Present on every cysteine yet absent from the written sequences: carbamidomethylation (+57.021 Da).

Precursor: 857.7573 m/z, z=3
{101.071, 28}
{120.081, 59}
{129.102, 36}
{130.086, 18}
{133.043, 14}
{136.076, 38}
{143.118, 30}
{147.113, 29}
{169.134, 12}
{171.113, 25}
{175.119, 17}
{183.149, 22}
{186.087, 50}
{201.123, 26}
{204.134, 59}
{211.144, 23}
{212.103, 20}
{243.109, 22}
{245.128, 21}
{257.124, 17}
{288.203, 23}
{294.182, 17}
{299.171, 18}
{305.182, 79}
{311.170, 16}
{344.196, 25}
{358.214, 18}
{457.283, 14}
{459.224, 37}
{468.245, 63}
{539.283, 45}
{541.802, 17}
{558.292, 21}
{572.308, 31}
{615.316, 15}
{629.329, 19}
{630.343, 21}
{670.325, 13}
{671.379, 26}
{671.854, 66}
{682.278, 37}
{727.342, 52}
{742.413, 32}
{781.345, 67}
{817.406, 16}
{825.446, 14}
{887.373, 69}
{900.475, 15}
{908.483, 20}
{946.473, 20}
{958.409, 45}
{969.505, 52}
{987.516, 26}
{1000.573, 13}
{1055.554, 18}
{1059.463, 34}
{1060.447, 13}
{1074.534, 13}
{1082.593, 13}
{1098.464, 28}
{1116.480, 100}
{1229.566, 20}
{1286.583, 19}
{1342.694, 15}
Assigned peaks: 147.113 (y1+), 204.134 (y2+), 305.182 (y3+), 468.245 (y4+), 539.283 (y5+), 670.325 (y6+), 727.342 (y7+), 887.373 (y8+), 958.409 (y9+), 1059.463 (y10+), 1116.480 (y11+), 1229.566 (y12+), 1286.583 (y13+), 211.144 (b2+), 358.214 (b3+), 457.283 (b4+), 572.308 (b5+), 671.379 (b6+), 742.413 (b7+), 900.475 (b9+), 987.516 (b10+), 1342.694 (b14+), 129.102 (y1-H2O+), 130.086 (y1-NH3+), 1098.464 (y11-H2O+), 825.446 (b8-H2O+), 969.505 (b10-H2O+), 1082.593 (b11-H2O+), 183.149 (a2+), 143.118 (int(VA-CO)), 171.113 (int(VA)), 186.087 (int(GQ)), 201.123 (int(SL)), 243.109 (int(GQG)), 245.128 (int(PF)), 299.171 (int(LGQ)), 344.196 (int(PFV)), 459.224 (int(PFVD)), 558.292 (int(PFVDV)), 629.329 (int(PFVDVA)), 101.071 (immonium Q), 120.081 (immonium F), 133.043 (immonium C(cam)), 136.076 (immonium Y)
Plausible peptides:
1. LPFVDVATGSLGQGLGTACGMAYTGK (firm)
Molecular formula: C112H179N29O36S2
Monoisotopic mass: 2570.2509 Da
Precursor error: -0.3 ppm
Intensity explained: 76%
Species: Homo sapiens
Order not fixed by the main ion series: L1-P2, T8-G9, L11-Q13

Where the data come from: Derived from Homo sapiens. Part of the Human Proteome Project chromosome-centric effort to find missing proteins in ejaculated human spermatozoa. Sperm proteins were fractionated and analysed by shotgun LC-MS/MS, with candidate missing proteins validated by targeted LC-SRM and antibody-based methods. Conditions of this sample: material: ejaculated spermatozoa. The digest was prepared with trypsin. Frag. method: HCD.